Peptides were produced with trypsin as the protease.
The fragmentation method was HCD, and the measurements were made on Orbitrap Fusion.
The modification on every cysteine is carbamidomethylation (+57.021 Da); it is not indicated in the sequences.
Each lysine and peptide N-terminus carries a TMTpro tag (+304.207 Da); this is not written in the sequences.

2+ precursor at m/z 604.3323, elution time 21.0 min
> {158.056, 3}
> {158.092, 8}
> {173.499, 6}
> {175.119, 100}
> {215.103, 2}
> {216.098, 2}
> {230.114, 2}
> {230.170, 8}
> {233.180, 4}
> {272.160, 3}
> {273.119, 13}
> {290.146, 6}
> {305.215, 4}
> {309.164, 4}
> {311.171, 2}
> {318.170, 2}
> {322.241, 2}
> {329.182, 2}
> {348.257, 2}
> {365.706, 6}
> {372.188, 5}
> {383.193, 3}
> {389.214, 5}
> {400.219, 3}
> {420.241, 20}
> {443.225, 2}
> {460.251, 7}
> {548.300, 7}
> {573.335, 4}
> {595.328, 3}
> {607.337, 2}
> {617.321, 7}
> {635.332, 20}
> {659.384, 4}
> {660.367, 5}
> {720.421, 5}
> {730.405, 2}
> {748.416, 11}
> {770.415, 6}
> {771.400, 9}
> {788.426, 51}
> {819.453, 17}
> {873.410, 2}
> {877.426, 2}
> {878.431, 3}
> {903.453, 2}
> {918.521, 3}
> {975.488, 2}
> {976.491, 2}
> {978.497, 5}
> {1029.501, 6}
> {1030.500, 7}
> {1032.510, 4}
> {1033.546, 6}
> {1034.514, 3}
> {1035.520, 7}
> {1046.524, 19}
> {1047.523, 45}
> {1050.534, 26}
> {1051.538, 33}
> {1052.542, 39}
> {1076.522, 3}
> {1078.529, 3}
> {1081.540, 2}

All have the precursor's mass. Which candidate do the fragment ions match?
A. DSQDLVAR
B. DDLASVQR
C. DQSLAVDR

Option: C; peptide: DQSLAVDR. Series b and y, matched ions: 6 for A, 4 for B and 14 for C.

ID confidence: high
Peak annotations: y1 (175.119), y2 (290.146), y3 (389.214), y4 (460.251), y5 (573.335), y6 (660.367), y7 (788.426), b1 (420.241), b2 (548.300), b3 (635.332), b4 (748.416), b5 (819.453), b6 (918.521), b7 (1033.546), y1-NH3 (158.092), y2-NH3 (273.119), y3-NH3 (372.188), y4-NH3 (443.225), y7-H2O (770.415), y7-NH3 (771.400), b3-H2O (617.321), b4-H2O (730.405), a3 (607.337), a4 (720.421), parent-H2O^2 (595.328), int(VD) (215.103), int(QS) (216.098), int(SLA) (272.160), int(QSL-H2O) (311.171), int(QSL) (329.182), int(QSLA) (400.219), intact tag (305.215)